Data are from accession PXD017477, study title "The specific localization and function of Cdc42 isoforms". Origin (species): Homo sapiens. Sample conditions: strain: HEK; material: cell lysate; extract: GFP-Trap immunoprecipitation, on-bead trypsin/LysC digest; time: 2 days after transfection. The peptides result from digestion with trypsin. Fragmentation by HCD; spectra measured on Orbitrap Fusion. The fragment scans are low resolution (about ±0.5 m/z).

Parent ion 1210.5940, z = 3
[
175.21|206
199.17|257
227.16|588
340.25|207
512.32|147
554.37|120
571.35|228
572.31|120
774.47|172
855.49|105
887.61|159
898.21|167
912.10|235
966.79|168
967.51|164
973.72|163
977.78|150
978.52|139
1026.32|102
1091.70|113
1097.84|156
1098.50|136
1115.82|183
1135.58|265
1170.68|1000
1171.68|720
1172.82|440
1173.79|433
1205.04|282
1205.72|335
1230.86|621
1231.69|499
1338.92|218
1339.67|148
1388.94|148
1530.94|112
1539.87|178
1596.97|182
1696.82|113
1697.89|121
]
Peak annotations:
- y10, 1170.68
- y10 M+1, 1171.68
- b21 2+, 1230.86
- b2, 227.16
- y29 3+, 1135.58
- a2, 199.17
- b16 2+, 912.10
- y23 2+, 1338.92
- b3, 340.25
- y1, 175.21
- b19 2+ or y19 2+, 1115.82
- b14-H2O, 1539.87
- y6, 774.47
- y7, 887.61
- y28 3+, 1097.84
- b17 2+, 977.78
- y4, 512.32
- b5, 554.37
- b9, 1091.70
- b7, 855.49
- y26 3+, 1026.32
Peptide: ILIVDWDVHHGNGTQHMFEDDPSVLYVSLHR, probability 0.99
Modified residues: none | Chemical formula: C163H241N45O48S | Calculated mass: 3628.7521 Da | Intensity explained: 59% | Cleavages seen: 13 of 30 | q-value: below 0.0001 | Protein's organism: Homo sapiens | Order taken from the database: V4-D5, W6-D7, H10-H16, F18-D21, P22-V24, Y26-V27, S28-H30